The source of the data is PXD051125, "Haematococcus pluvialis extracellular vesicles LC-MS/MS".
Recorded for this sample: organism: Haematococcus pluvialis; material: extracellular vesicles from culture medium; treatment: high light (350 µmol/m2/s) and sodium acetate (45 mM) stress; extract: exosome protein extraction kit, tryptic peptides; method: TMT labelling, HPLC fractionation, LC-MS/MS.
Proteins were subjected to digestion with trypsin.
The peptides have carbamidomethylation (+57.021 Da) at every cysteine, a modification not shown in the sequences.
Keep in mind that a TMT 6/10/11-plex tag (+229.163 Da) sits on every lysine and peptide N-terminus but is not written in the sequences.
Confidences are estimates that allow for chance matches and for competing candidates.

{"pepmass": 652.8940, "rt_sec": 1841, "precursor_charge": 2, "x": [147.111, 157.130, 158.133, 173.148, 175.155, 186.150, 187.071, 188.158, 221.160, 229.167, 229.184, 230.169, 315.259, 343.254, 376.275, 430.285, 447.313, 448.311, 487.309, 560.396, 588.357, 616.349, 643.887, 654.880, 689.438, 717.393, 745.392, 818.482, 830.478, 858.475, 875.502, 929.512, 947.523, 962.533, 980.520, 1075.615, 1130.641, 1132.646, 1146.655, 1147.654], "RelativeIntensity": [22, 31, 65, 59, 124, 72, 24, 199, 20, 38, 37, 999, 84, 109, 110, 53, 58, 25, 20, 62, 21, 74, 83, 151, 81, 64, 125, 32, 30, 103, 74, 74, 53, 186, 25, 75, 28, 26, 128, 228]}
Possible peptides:
1. LSGEELAK [very strong]
Mods: only the fixed ones | Elemental formula: C52[13C]8H103N11[15N]2O18 | Explained intensity: 63% | Cleavages seen: 7 of 7 | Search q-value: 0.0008 | Observed mass: 1303.773 Da | Order not shown by the fragments: none
Annotated peaks:
- whole tag, 230.169
- a1, 315.259
- b1, 343.254
- y1, 376.275
- b2, 430.285
- y2, 447.313
- b3, 487.309
- y3, 560.396
- a4, 588.357
- b4, 616.349
- p-H2O^2, 643.887
- y4, 689.438
- a5, 717.393
- b5, 745.392
- y5, 818.482
- a6, 830.478
- b6, 858.475
- y6, 875.502
- b7, 929.512
- y7, 962.533